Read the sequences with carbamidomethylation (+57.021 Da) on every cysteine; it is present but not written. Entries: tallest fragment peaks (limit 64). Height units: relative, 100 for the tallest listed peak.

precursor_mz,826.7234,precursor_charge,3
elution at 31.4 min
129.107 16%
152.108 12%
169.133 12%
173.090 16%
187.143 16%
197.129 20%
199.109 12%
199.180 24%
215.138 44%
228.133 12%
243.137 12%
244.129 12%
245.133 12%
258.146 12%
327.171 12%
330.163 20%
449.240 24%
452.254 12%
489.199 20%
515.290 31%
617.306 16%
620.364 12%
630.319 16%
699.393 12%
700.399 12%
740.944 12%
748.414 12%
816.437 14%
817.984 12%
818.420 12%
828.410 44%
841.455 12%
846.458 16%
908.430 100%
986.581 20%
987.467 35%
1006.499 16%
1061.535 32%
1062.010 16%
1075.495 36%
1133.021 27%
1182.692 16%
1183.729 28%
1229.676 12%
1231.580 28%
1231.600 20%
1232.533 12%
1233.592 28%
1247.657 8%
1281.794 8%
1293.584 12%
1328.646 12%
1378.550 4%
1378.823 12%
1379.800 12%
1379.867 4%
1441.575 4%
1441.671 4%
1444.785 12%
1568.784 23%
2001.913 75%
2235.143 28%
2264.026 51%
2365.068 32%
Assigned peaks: 1568.784: y12 | 828.410: y13++ | 908.430: y14++ | 2001.913: y15 | 2264.026: y17 | 2365.068: y18 | 215.138: b2 | 330.163: b3 | 197.129: b2-H2O | 187.143: a2
Proposed peptide: LTDFWCSYNQISDFEQIRR
Probability correct: 90%
Mods: only the fixed ones; Molecular formula: C110H160N30O34S; Theoretical neutral mass: 2477.1434 Da; Mass error: +2.0 ppm; Explained intensity: 33%; Cleavages seen: 7 of 18; Measured neutral mass: 2477.148 Da; Order taken from the database: Y8-R19

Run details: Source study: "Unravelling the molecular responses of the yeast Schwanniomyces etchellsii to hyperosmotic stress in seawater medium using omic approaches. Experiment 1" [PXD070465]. Conditions of this sample: organism: Schwanniomyces etchellsii; strain: CECT 11406; material: yeast cells. Digestion of the proteins employed trypsin. Instrument | TripleTOF 6600+.